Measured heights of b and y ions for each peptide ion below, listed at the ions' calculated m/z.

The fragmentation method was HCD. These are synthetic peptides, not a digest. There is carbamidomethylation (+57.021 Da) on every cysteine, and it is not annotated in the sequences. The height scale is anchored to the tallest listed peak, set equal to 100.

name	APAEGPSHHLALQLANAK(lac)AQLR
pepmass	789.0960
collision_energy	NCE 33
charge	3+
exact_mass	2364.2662
169.097[43%] b2
175.119[28%] y1
240.134[17%] b3
288.203[8%] y2
369.177[16%] b4
416.262[9%] y3
426.198[4%] b5
442.704[16%] b9^2
487.299[28%] y4
499.246[42%] b10^2
534.765[56%] b11^2
591.307[29%] b12^2
655.336[58%] b13^2
687.415[36%] y5
711.878[18%] b14^2
747.342[11%] b8
758.452[27%] y6
804.418[4%] b16^2
872.495[81%] y7
884.401[7%] b9
943.532[100%] y8
970.545[5%] y17^2
997.485[14%] b10
999.056[7%] y18^2
1056.616[61%] y9
1068.522[12%] b11
1099.095[19%] y20^2
1181.606[16%] b12
1184.675[33%] y10
1297.759[16%] y11
1309.665[6%] b13
1368.796[26%] y12
1481.880[11%] y13
1618.939[5%] y14
$$$$

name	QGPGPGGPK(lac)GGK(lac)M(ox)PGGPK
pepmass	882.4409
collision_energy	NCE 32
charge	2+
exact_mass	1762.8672
147.113[2%] y1
186.087[6%] b2
244.166[16%] y2
283.140[1%] b3
301.187[13%] y3
340.162[11%] b4
358.208[7%] y4
437.214[3%] b5
455.261[88%] y5
494.236[3%] b6
551.257[7%] b7
602.297[12%] y6
607.316[28%] y11^2
648.310[1%] b8
664.337[1%] y13^2
712.864[32%] y14^2
732.351[2%] b15^2
741.375[13%] y15^2
789.901[100%] y16^2
802.413[5%] y7
818.412[20%] y17^2
859.434[2%] y8
916.456[45%] y9
962.469[9%] b11
1116.572[7%] y10
1213.625[23%] y11
1270.646[13%] y12
1327.667[4%] y13
1424.720[7%] y14
1481.742[2%] y15
$$$$

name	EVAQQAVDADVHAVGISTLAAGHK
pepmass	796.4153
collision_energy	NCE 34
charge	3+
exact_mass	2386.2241
147.113[17%] y1
229.118[49%] b2
284.172[18%] y2
300.155[16%] b3
341.193[21%] y3
412.230[26%] y4
428.214[11%] b4
483.267[17%] y5
556.273[7%] b5
596.352[4%] y6
627.310[8%] b6
631.354[35%] y13^2
680.888[31%] y14^2
697.399[13%] y7
738.402[9%] y15^2
773.920[25%] y16^2
784.431[39%] y8
831.434[43%] y17^2
880.968[52%] y18^2
897.515[14%] y9
916.487[82%] y19^2
954.537[100%] y10
980.516[33%] y20^2
1053.605[64%] y11
1080.064[31%] y22^2
1124.642[68%] y12
1261.701[55%] y13
1360.770[12%] y14
1475.797[7%] y15
1546.834[8%] y16
1661.861[7%] y17
$$$$